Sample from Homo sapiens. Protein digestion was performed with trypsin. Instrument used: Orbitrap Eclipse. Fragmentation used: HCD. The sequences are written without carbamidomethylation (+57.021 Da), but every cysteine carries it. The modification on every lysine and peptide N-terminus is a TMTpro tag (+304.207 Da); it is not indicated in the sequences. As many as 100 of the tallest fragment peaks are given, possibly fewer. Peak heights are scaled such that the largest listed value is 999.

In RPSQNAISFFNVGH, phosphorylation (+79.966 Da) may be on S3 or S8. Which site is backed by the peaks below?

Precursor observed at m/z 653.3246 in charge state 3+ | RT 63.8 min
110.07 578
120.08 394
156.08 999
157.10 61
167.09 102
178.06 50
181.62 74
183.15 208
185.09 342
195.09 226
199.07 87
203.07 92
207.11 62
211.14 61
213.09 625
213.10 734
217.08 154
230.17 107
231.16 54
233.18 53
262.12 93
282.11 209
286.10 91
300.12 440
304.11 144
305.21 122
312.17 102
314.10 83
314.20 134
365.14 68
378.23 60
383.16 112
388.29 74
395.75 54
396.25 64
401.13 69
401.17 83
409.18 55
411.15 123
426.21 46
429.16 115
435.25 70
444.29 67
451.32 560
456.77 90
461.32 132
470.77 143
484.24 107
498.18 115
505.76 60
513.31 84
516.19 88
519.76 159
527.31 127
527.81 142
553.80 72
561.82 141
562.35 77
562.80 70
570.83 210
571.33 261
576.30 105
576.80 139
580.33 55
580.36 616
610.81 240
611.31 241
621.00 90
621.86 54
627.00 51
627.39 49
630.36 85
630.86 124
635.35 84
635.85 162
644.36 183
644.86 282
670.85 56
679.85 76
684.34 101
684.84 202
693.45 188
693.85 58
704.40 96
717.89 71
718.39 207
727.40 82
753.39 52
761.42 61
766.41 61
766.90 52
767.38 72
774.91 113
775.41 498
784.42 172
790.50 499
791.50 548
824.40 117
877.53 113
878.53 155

So it is S3: RPS[Phospho]QNAISFFNVGH. Compatible with b5²⁺ at 484.24, b6²⁺ at 519.76 and b7²⁺ at 576.30: S3. Not compatible: S8.

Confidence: 99%
Marked peaks: 156.08: y1, 213.10: y2, 110.07: immonium H, 120.08: immonium F, 644.86: b9-H3PO4²⁺ M+1, 571.33: b8-H3PO4²⁺ M+1, 611.31: b8-H2O²⁺ M+1, 610.81: b8-H2O²⁺, 195.09: y2-H2O, 570.83: b8-H3PO4²⁺, 644.36: b9-H3PO4²⁺, 519.76: b6²⁺, 470.77: b6-H3PO4²⁺, 527.81: b7-H3PO4²⁺ M+1, 576.80: b7²⁺ M+1, 314.20: b3-H3PO4²⁺, 461.32: b1, 527.31: b7-H3PO4²⁺, 305.21: whole tag, 774.91: b11-H3PO4²⁺, 484.24: b5²⁺, 576.30: b7²⁺, 312.17: y3, 684.34: b9-H2O²⁺, 717.89: b10-H3PO4²⁺, 435.25: b5-H3PO4²⁺, 378.23: b4-H3PO4²⁺, 409.18: y4-NH3, 231.16: b1²⁺, 627.39: b3-H3PO4, 426.21: y4